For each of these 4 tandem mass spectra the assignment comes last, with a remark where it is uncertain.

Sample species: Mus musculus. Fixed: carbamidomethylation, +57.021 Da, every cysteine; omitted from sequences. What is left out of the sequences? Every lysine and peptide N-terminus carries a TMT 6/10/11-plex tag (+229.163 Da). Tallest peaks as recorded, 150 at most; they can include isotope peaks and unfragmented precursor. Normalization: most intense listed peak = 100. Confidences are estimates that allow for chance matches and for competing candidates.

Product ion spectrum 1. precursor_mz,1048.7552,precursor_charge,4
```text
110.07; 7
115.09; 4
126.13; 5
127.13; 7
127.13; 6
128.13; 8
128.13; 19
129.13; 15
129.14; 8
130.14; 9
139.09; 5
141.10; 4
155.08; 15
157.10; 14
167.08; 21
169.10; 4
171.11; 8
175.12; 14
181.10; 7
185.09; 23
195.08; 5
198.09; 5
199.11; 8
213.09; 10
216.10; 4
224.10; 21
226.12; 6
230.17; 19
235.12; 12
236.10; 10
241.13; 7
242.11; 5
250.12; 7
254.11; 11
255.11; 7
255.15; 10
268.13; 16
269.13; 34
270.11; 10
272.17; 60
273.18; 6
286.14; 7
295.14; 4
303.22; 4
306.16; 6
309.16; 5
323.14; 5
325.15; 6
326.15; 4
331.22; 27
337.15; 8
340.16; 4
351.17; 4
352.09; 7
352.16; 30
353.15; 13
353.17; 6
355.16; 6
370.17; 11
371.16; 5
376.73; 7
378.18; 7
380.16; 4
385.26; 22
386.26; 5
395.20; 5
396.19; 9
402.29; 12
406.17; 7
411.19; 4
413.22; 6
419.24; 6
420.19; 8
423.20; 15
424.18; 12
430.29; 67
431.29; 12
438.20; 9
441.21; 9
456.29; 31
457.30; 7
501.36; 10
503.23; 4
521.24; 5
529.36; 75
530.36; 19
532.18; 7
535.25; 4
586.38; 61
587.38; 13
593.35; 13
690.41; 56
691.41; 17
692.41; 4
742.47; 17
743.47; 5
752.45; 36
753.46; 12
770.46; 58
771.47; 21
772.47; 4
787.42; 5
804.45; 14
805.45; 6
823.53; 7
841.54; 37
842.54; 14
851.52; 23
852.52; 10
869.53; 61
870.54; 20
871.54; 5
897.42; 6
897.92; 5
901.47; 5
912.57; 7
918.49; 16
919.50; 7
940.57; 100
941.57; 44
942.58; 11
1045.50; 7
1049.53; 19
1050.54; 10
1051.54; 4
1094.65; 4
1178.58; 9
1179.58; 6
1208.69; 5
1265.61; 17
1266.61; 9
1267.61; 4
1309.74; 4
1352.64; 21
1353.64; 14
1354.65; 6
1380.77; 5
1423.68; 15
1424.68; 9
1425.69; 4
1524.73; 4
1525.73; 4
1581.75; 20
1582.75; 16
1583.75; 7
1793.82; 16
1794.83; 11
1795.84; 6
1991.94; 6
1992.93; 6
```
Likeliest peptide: TVVGPSVAPGNTAPS[+79.9663]PSSPTSPTPDGTASSEMNNPHAIPR
Estimated probability: 0.30
Close rivals: TVVGPSVAPGNTAPSPSS[+79.9663]PTSPTPDGTASSEMNNPHAIPR - 0.25; TVVGPSVAPGNTAPSPSSPTS[+79.9663]PTPDGTASSEMNNPHAIPR - 0.25; TVVGPSVAPGNTAPSPS[+79.9663]SPTSPTPDGTASSEMNNPHAIPR - 0.05
Explained peaks, taking the likeliest candidate: 175.12 y1, 272.17 y2, 385.26 y3, 456.29 y4, 593.35 y5, 690.41 y6, 804.45 y7, 918.49 y8, 1178.58 y10, 1265.61 y11, 1352.64 y12, 1423.68 y13, 1524.73 y14, 1581.75 y15, 1793.82 y17, 897.42 y17++, 1991.94 y19, 331.22 b1, 430.29 b2, 529.36 b3, 586.38 b4, 770.46 b6, 869.53 b7, 940.57 b8, 1094.65 b10, 1208.69 b11, 1309.74 b12, 1380.77 b13, 255.15 y2-NH3, 787.42 y7-NH3, 901.47 y8-NH3, 752.45 b6-H2O, 851.52 b7-H2O, 303.22 a1, 402.29 a2, 501.36 a3, 742.47 a6, 841.54 a7, 912.57 a8, 141.10 int(AP-CO), 155.08 int(GP), 157.10 int(VG), 167.08 int(PS-H2O), 169.10 int(AP), 171.11 int(VA), 181.10 int(PT-H2O), 185.09 int(PS), 198.09 int(NT-H2O), 199.11 int(PT), 213.09 int(PD), 216.10 int(NT), 224.10 int(GPS-H2O), 226.12 int(APG), 235.12 int(PH), 242.11 int(GPS), 268.13 int(SPT-H2O), 269.13 int(PGN), 270.11 int(PDG), 286.14 int(SPT), 306.16 int(PHA), 326.15 int(NNP), 340.16 int(APGN), 352.09 int(S[+79.9663]PS), 370.17 int(PGNT), 371.16 int(TPDG), 411.19 int(PTPD), 419.24 int(PHAI), 441.21 int(PGNTA), 110.07 H immonium, 230.17 whole tag, 126.13 reporter ion, 127.13 reporter ion, 127.13 reporter ion, 128.13 reporter ion, 128.13 reporter ion, 129.13 reporter ion, 129.14 reporter ion, 130.14 reporter ion, 273.18 y2 13C, 386.26 y3 13C, 431.29 b2 13C, 457.30 y4 13C, 530.36 b3 13C, 587.38 b4 13C, 691.41 y6 13C, 692.41 y6 13C2, 743.47 a6 13C, 753.46 b6-H2O 13C, 771.47 b6 13C, 772.47 b6 13C2, 805.45 y7 13C, 842.54 a7 13C, 852.52 b7-H2O 13C, 870.54 b7 13C, 871.54 b7 13C2, 897.92 y17++ 13C, 919.50 y8 13C, 941.57 b8 13C, 942.58 b8 13C2, 1179.58 y10 13C, 1266.61 y11 13C, 1267.61 y11 13C2, 1353.64 y12 13C, 1354.65 y12 13C2, 1424.68 y13 13C, 1425.69 y13 13C2, 1525.73 y14 13C, 1582.75 y15 13C, 1583.75 y15 13C2, 1794.83 y17 13C, 1795.84 y17 13C2, 1992.93 y19 13C

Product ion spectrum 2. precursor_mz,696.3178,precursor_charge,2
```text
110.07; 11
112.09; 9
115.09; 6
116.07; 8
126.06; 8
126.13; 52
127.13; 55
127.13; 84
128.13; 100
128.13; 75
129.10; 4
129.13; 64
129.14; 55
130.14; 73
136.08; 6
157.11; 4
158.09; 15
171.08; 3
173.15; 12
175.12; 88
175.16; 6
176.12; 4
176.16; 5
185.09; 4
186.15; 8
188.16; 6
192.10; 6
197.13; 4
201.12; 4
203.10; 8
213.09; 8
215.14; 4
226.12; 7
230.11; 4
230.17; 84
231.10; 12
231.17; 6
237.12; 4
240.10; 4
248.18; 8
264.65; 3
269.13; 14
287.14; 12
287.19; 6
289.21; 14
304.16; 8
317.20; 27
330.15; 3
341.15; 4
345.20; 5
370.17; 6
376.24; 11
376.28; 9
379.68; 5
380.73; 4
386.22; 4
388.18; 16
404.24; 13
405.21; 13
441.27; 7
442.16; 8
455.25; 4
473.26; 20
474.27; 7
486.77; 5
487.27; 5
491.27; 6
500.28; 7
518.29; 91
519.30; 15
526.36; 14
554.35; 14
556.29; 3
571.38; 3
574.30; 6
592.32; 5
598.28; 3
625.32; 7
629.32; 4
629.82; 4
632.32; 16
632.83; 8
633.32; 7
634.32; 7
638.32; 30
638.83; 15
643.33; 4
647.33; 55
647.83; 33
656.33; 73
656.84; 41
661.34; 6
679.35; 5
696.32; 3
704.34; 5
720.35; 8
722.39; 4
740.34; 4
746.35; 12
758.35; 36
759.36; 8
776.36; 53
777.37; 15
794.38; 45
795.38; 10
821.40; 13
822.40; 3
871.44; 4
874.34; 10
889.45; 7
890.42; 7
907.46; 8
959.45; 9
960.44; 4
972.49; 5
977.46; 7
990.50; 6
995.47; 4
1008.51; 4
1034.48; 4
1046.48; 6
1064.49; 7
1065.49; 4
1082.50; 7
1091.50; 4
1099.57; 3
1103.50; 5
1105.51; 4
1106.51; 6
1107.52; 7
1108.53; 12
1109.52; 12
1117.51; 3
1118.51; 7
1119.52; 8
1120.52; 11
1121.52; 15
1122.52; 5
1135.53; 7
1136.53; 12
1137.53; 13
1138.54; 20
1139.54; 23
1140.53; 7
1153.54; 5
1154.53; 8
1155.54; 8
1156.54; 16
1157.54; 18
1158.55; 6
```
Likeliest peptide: SSS[+79.9663]TSDITER
Estimated probability: 0.65
Close rivals: SSSTS[+79.9663]DITER - 0.20; SSST[+79.9663]SDITER - 0.10
Explained peaks, taking the likeliest candidate: 175.12 y1, 304.16 y2, 405.21 y3, 518.29 y4, 720.35 y6, 821.40 y7, 317.20 b1, 404.24 b2, 874.34 b6, 157.11 y1-H2O, 158.09 y1-NH3, 287.14 y2-NH3, 388.18 y3-NH3, 500.28 y4-H2O, 890.42 y8-H3PO4, 977.46 y9-H3PO4, 386.22 b2-H2O, 473.26 b3-H3PO4, 574.30 b4-H3PO4, 661.34 b5-H3PO4, 776.36 b6-H3PO4, 889.45 b7-H3PO4, 990.50 b8-H3PO4, 289.21 a1, 376.24 a2, 647.33 precursor-H3PO4++, 696.32 precursor++, 112.09 R-NH3 immonium, 230.17 whole tag, 126.13 reporter ion, 127.13 reporter ion, 127.13 reporter ion, 128.13 reporter ion, 128.13 reporter ion, 129.13 reporter ion, 129.14 reporter ion, 130.14 reporter ion, 176.12 y1 13C, 231.17 whole tag 13C, 474.27 b3-H3PO4 13C, 519.30 y4 13C, 647.83 precursor-H3PO4++ 13C, 777.37 b6-H3PO4 13C, 822.40 y7 13C

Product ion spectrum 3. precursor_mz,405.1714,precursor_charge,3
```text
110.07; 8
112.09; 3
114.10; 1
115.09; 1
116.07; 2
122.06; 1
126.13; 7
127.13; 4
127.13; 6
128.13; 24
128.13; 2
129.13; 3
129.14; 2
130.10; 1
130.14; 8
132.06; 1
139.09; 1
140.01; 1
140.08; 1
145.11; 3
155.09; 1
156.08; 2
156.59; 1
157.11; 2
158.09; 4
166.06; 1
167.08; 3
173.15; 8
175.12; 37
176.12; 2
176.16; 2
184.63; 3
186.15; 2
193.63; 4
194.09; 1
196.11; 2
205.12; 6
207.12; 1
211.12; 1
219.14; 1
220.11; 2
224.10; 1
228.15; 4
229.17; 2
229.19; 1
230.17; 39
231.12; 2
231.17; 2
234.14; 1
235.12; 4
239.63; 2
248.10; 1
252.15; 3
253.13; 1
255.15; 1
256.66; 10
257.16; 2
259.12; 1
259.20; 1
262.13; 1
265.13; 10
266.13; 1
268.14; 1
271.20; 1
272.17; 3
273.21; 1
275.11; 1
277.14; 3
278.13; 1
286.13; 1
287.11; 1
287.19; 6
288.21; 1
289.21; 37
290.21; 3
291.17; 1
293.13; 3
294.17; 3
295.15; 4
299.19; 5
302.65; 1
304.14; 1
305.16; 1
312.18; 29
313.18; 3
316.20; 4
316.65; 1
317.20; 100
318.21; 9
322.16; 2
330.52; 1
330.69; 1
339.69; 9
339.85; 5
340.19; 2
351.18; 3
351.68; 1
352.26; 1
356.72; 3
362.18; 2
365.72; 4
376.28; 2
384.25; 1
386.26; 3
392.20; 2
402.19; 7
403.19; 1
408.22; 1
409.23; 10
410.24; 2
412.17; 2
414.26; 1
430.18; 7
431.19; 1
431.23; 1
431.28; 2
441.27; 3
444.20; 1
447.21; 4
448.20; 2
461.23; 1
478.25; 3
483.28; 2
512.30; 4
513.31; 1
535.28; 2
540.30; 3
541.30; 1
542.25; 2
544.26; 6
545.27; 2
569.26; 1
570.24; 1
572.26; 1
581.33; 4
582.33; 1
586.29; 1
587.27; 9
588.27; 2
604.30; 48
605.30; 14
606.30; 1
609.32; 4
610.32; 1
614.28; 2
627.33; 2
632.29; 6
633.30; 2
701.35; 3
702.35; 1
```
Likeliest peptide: SPS[+79.9663]GS[+79.9663]PHR
Estimated probability: 0.95
Error: +2.6 ppm | Explained intensity: 55%
Explained peaks: 175.12 y1, 312.18 y2, 156.59 y2++, 409.23 y3, 205.12 y3++, 317.20 b1, 414.26 b2, 157.11 y1-H2O, 158.09 y1-NH3, 294.17 y2-H2O, 295.15 y2-NH3, 392.20 y3-NH3, 478.25 y4-H3PO4, 239.63 y4-H3PO4++, 535.28 y5-H3PO4, 268.14 y5-H3PO4++, 483.28 b3-H3PO4, 540.30 b4-H3PO4, 289.21 a1, 386.26 a2, 207.12 int(PH-CO), 235.12 int(PH), 110.07 H immonium, 112.09 R-NH3 immonium, 230.17 whole tag, 126.13 reporter ion, 127.13 reporter ion, 127.13 reporter ion, 128.13 reporter ion, 128.13 reporter ion, 129.13 reporter ion, 129.14 reporter ion, 130.14 reporter ion, 176.12 y1 13C, 231.17 whole tag 13C, 290.21 a1 13C, 313.18 y2 13C, 318.21 b1 13C, 410.24 y3 13C, 541.30 b4-H3PO4 13C

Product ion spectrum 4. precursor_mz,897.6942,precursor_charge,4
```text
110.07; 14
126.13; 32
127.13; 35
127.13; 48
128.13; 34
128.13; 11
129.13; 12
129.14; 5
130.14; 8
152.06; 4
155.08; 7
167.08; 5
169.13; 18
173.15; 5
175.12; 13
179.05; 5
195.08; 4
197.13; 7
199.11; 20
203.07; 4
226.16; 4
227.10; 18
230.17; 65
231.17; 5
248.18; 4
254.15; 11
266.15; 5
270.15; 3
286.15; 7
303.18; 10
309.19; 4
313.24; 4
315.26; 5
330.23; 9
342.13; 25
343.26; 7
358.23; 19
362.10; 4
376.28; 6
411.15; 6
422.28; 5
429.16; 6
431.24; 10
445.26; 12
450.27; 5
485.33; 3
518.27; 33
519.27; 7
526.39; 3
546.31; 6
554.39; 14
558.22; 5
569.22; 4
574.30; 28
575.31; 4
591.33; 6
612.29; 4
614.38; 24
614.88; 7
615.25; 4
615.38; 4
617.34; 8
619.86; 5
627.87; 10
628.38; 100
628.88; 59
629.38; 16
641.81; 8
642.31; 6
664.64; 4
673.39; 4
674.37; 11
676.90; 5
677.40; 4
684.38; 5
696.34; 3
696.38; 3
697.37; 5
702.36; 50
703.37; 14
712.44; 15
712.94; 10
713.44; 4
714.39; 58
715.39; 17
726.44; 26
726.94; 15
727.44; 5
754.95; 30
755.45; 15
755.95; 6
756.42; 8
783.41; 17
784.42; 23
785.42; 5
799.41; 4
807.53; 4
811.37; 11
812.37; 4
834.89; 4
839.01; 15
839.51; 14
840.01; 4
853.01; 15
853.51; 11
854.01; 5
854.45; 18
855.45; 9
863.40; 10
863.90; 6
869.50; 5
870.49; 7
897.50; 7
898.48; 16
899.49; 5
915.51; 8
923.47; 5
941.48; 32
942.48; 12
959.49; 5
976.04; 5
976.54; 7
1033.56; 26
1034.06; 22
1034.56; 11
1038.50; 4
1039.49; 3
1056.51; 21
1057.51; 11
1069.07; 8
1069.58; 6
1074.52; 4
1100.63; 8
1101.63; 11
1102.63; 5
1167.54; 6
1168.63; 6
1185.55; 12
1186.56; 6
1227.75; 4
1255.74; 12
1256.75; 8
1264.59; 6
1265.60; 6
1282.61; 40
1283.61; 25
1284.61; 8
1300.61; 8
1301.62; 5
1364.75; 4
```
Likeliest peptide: QSEQPVKPVGPVMDDAAPEDSAS[+79.9663]PVSQQR
Estimated probability: 0.99
Error: +2.7 ppm | Explained intensity: 76%
Explained peaks: 175.12 y1, 303.18 y2, 431.24 y3, 518.27 y4, 617.34 y5, 714.39 y6, 358.23 b1, 445.26 b2, 574.30 b3, 702.36 b4, 799.41 b5, 1255.74 b7, 628.38 b7++, 676.90 b8++, 726.44 b9++, 754.95 b10++, 853.01 b12++, 976.04 b14++, 1033.56 b15++, 1069.07 b16++, 286.15 y2-NH3, 696.38 y6-H2O, 697.37 y6-NH3, 783.41 y7-H3PO4, 854.45 y8-H3PO4, 941.48 y9-H3PO4, 1056.51 y10-H3PO4, 1185.55 y11-H3PO4, 1282.61 y12-H3PO4, 641.81 y12-H3PO4++, 619.86 b7-NH3++, 330.23 a1, 546.31 a3, 674.37 a4, 1227.75 a7, 155.08 int(GP), 169.13 int(PV-CO), 197.13 int(PV), 199.11 int(PE-CO), 203.07 int(DS), 227.10 int(PE), 254.15 int(PVG), 342.13 int(PED), 362.10 int(MDD), 429.16 int(PEDS), 450.27 int(PVGPV), 554.39 int(PVK), 558.22 int(PVMDD), 807.53 int(PVKPVG), 230.17 whole tag, 126.13 reporter ion, 127.13 reporter ion, 127.13 reporter ion, 128.13 reporter ion, 128.13 reporter ion, 129.13 reporter ion, 129.14 reporter ion, 130.14 reporter ion, 231.17 whole tag 13C, 519.27 y4 13C, 575.31 b3 13C, 628.88 b7++ 13C, 629.38 b7++ 13C2, 642.31 y12-H3PO4++ 13C, 677.40 b8++ 13C, 703.37 b4 13C, 715.39 y6 13C, 726.94 b9++ 13C, 727.44 b9++ 13C2, 755.45 b10++ 13C, 755.95 b10++ 13C2, 853.51 b12++ 13C, 854.01 b12++ 13C2, 855.45 y8-H3PO4 13C, 942.48 y9-H3PO4 13C, 976.54 b14++ 13C, 1034.06 b15++ 13C, 1034.56 b15++ 13C2, 1057.51 y10-H3PO4 13C, 1069.58 b16++ 13C, 1186.56 y11-H3PO4 13C, 1256.75 b7 13C, 1283.61 y12-H3PO4 13C, 1284.61 y12-H3PO4 13C2